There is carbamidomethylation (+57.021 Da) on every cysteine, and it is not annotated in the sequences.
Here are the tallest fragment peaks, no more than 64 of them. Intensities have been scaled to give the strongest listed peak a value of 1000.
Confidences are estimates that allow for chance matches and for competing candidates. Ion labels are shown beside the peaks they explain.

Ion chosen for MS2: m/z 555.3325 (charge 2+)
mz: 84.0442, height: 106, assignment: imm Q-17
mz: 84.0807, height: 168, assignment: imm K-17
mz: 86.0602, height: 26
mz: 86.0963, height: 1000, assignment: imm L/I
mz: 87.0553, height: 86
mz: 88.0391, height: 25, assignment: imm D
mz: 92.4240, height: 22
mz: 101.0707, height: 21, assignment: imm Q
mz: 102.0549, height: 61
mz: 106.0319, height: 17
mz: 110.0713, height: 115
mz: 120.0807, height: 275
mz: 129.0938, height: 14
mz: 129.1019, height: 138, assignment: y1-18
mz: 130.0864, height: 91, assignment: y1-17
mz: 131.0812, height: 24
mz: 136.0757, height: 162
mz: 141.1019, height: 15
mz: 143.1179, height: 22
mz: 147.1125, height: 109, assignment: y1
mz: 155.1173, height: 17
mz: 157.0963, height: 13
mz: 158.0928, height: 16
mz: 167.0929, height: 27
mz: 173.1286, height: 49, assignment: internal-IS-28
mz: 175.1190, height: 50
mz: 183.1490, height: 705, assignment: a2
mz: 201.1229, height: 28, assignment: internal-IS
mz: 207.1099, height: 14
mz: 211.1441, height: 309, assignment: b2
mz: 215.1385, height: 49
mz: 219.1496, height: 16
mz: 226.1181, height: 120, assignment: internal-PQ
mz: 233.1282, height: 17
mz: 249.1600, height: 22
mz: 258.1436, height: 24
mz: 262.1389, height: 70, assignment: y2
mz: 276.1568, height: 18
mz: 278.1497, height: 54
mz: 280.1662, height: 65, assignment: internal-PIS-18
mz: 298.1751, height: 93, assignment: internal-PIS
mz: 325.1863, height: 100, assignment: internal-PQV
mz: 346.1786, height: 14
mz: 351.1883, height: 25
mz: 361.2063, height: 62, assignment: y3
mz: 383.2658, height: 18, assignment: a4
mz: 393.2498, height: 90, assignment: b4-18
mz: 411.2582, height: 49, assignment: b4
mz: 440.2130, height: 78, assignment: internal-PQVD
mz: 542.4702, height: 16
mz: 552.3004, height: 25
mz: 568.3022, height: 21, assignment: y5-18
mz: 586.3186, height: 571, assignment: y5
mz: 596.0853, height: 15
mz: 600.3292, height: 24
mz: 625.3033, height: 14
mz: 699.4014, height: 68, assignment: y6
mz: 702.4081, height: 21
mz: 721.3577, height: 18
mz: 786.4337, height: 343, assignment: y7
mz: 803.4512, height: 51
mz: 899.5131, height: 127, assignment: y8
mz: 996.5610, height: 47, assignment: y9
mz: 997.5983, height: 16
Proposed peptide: LPISIPQVDK
Assignment confidence: very high
Modified residues: none | Matched intensity: 77% | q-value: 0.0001 | Protein match: Putative biopolymer transport protein ExbD-like 2 (HP_1446, P64101) | Protein positions: 35-44 | Protein's organism: Helicobacter pylori | Measured neutral mass: 1108.650 Da

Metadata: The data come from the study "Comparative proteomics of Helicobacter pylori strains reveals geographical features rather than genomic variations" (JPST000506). Sample conditions: organism: Helicobacter pylori. Proteins were digested with trypsin.